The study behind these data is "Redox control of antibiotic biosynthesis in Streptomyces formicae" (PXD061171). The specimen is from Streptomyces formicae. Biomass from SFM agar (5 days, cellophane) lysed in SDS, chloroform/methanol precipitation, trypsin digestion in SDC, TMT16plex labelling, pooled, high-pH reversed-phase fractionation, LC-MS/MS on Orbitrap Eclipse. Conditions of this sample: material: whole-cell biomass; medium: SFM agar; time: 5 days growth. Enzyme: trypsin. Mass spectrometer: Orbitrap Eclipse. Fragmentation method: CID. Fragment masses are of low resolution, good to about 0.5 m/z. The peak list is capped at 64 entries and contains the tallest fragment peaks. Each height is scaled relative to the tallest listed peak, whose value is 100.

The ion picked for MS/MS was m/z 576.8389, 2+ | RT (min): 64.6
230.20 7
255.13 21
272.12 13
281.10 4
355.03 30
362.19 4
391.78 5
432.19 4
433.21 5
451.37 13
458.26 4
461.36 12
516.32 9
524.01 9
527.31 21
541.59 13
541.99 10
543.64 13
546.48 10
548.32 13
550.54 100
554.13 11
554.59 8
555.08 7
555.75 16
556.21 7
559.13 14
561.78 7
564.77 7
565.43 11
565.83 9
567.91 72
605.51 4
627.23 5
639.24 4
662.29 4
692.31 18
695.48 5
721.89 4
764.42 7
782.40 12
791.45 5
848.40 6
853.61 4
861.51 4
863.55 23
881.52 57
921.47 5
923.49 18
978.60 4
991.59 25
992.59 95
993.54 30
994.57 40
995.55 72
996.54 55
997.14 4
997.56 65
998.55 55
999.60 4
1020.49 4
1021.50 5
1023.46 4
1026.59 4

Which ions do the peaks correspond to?
255.13 [y(2)-NH3]; 272.12 [y(2)]; 362.19 [b(1)]; 433.21 [a(2)]; 458.26 [y(4)]; 461.36 [b(2)]; 548.32 [b(3)]; 567.91 [precursor-H2O 2+]; 692.31 [y(6)]; 695.48 [b(4)]; 764.42 [b(5)-H2O]; 782.40 [b(5)]; 791.45 [y(7)]; 863.55 [b(6)-H2O]; 881.52 [b(6)]; 978.60 [b(7)]

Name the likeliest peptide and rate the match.
[TMTpro]-GVSFSVPR
Estimated probability: 0.99
Alternative assignments: none in contention